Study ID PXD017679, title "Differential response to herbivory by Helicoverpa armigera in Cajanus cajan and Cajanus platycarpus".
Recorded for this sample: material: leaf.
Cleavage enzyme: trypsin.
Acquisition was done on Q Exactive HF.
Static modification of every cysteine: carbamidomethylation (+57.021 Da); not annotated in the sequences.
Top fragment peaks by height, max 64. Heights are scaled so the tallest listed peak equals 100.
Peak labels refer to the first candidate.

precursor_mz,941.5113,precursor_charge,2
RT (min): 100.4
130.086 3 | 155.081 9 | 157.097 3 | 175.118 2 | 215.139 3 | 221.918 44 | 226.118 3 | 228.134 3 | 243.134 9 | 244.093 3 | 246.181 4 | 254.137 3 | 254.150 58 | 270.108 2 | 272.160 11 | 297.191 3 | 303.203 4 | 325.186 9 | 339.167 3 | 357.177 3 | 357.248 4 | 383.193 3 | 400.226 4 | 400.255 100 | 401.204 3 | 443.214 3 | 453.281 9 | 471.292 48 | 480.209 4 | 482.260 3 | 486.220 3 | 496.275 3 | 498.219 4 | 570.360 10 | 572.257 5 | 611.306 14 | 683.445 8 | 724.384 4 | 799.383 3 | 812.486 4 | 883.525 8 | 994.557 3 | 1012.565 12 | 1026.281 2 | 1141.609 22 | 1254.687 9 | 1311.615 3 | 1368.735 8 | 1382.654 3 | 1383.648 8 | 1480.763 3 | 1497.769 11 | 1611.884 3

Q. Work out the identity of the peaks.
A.
| m/z | ion |
|---|---|
| 246.181 | y2 |
| 303.203 | y3 |
| 400.255 | y4 |
| 471.292 | y5 |
| 570.360 | y6 |
| 683.445 | y7 |
| 812.486 | y8 |
| 883.525 | y9 |
| 1012.565 | y10 |
| 1141.609 | y11 |
| 1254.687 | y12 |
| 1368.735 | y13 |
| 1497.769 | y14 |
| 272.160 | b3 |
| 130.086 | y1-NH3 |
| 994.557 | y10-H2O |
| 1480.763 | y14-NH3 |
| 254.150 | b3-H2O |
| 496.275 | b5-H2O |
| 611.306 | b6-NH3 |
| 724.384 | b7-NH3 |
| 155.081 | int. PG |
| 157.097 | int. GV |
| 215.139 | int. TL |
| 226.118 | int. APG |
| 228.134 | int. NL |
| 243.134 | int. IE |
| 244.093 | int. EN |
| 325.186 | int. VAPG |
| 339.167 | int. IEN-H2O |
| 357.177 | int. IEN |
| 443.214 | int. LEEA |
| 486.220 | int. ENLE |

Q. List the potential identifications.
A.
- GTLIENLEEAELVAPGVK [high, 99%]